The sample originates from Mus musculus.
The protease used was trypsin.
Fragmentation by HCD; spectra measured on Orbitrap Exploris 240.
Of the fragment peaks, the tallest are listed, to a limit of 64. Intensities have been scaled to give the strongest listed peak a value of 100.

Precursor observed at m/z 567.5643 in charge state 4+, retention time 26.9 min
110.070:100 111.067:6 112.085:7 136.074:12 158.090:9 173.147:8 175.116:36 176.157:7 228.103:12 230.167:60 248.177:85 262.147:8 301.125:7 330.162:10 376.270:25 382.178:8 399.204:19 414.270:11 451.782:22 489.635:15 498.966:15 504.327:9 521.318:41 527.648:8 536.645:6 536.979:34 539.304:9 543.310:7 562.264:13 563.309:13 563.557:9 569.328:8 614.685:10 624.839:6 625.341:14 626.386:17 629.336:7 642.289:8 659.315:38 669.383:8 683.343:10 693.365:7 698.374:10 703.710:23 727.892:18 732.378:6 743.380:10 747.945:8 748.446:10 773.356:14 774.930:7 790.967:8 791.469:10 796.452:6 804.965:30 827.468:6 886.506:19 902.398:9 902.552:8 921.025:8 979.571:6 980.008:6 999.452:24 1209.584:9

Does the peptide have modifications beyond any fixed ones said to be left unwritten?
Yes, it carries a TMT 6/10/11-plex tag on the N-terminus and a TMT 6/10/11-plex tag on K2.

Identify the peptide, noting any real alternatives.
1. (tmt)-VK(tmt)TDRPLPENPYHSR (confident)

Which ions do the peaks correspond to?
  110.070 H immonium
  230.167 intact tag
  521.318 b5-NH3++
  659.315 y5
  175.116 y1
  536.979 b10+++
  804.965 b10++
  999.452 y8
  451.782 b4++
  399.204 y3
  626.386 b7-NH3++
  498.966 b9+++
  773.356 y6
  563.309 precursor-NH3++++
  562.264 y4
  136.074 Y immonium
  748.446 b9++ isotope
  330.162 y5++
  698.374 b14+++
  683.343 y11++
  158.090 y1-NH3
  1209.584 y10
  902.398 y7
  563.557 precursor-NH3++++ isotope
  382.178 y3-NH3
  747.945 b9++
  642.289 y5-NH3
  902.552 b4
  262.147 y2
  569.328 b11+++
  112.085 R-NH3 immonium
  301.125 internal YH
  796.452 b10-NH3++

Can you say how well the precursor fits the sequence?
m/z calculated: 567.5720. Resulting error: -13.5 ppm.

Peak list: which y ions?
y1, y2, y3, y4, y5, y6, y7, y8, y10 and y11.